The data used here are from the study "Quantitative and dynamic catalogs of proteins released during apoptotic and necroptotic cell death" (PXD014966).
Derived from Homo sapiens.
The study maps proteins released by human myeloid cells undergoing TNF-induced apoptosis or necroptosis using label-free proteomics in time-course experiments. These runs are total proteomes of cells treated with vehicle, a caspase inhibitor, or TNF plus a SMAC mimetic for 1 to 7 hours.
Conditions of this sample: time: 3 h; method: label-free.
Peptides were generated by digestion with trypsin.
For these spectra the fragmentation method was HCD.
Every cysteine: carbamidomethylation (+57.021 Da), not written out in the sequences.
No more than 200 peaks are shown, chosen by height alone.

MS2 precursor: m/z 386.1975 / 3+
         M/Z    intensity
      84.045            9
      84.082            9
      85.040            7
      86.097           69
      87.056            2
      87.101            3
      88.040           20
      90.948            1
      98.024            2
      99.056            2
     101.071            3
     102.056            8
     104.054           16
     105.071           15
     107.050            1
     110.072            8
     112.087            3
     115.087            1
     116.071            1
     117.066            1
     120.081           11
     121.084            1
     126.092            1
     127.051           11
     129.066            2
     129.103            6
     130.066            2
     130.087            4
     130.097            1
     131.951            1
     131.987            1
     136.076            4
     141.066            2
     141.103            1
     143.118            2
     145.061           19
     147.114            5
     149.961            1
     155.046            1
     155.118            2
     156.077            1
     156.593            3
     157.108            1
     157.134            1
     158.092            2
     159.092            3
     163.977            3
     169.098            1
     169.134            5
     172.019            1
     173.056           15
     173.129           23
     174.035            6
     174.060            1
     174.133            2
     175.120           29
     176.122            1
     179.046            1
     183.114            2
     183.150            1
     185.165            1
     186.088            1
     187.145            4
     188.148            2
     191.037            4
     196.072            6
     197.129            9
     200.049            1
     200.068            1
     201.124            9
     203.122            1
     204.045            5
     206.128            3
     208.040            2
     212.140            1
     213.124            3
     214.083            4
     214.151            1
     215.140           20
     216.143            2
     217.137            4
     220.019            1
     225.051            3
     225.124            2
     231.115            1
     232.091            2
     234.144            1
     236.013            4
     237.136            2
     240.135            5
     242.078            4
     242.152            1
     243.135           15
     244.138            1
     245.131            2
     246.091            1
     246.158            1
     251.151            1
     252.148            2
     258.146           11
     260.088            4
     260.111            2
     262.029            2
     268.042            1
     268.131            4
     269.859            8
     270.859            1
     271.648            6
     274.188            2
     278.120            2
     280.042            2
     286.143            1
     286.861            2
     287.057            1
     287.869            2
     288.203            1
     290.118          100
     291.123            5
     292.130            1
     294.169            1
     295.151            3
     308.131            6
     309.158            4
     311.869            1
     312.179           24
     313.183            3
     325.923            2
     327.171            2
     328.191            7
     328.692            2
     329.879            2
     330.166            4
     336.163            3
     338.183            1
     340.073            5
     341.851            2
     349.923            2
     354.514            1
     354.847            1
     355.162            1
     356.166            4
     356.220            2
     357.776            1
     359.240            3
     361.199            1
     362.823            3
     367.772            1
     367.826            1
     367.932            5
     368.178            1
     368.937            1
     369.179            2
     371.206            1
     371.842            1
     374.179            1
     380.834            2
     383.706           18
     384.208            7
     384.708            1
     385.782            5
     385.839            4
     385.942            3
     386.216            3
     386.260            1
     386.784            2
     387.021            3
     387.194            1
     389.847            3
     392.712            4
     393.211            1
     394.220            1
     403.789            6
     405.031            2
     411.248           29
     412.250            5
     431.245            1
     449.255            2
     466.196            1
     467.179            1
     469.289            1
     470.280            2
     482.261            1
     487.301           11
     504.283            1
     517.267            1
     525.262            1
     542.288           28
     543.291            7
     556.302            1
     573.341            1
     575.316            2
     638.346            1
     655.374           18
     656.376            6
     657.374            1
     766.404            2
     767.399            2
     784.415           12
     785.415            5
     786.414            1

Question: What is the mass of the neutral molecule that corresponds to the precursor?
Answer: 1155.571 Da, the result of (m/z minus 1.00728) times 3.

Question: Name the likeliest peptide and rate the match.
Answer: DGSLELMVHR, probability 0.99

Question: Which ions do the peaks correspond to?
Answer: 86.097 -> immonium L/I | 175.120 -> y1 | 411.248 -> y3 | 542.288 -> y4 | 312.179 -> y2 | 173.129 -> internal SL-CO | 88.040 -> a1 | 215.140 -> internal LE-CO | 145.061 -> a2 | 383.706 -> y6-H2O(2+) | 655.374 -> y5 | 104.054 -> immonium M | 173.056 -> b2 | 243.135 -> internal LE | 784.415 -> y6 | 258.146 -> internal GSL | 201.124 -> internal SL | 84.045 -> immonium E-H2O | 110.072 -> immonium H | 102.056 -> immonium E | 543.291 -> y4+i | 328.191 -> y5(2+) | 384.208 -> y6-H2O(2+)+i | 271.648 -> y4(2+) | 656.376 -> y5+i | 785.415 -> y6+i | 240.135 -> internal GSL-H2O | 412.250 -> y3+i | 330.166 -> internal SLE | 392.712 -> y6(2+) | 356.166 -> internal ELM-H2O | 217.137 -> internal LM-CO | 242.078 -> b3-H2O | 260.088 -> b3 | 156.593 -> y2(2+) | 112.087 -> immonium R-NH3 | 87.101 -> immonium L/I+i | 295.151 -> y2-NH3 | 206.128 -> y3(2+) | 313.183 -> y2+i | 158.092 -> y1-NH3 | 245.131 -> internal LM | 356.220 -> internal LEL | 216.143 -> internal LE-CO+i | 232.091 -> a3 | 174.133 -> internal SL-CO+i | 449.255 -> y7(2+) | 237.136 -> internal VH | 225.124 -> internal LE-H2O | 328.692 -> y5(2+)+i | 183.114 -> internal SL-H2O | 766.404 -> y6-H2O | 155.046 -> b2-H2O | 203.122 -> internal MV-CO | 355.162 -> b4-H2O | 294.169 -> y2-H2O | 394.220 -> y3-NH3 | 786.414 -> y6+2i | 176.122 -> y1+i | 638.346 -> y5-NH3 | 657.374 -> y5+2i | 244.138 -> internal LE+i | 157.108 -> y1-H2O | 374.179 -> internal ELM | 525.262 -> y4-NH3 | 393.211 -> y6(2+)+i | 384.708 -> y6-H2O(2+)+2i | 368.178 -> internal MVH | 174.060 -> b2+i | 231.115 -> internal MV

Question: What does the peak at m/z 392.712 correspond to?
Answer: The signal at m/z 392.712 corresponds to y6(2+), namely the last 6 residues (ELMVHR), charge 2+.

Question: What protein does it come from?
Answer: Lysosomal alpha-mannosidase (MAN2B1, O00754), residues 806 to 815.

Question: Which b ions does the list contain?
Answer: b2 and b3.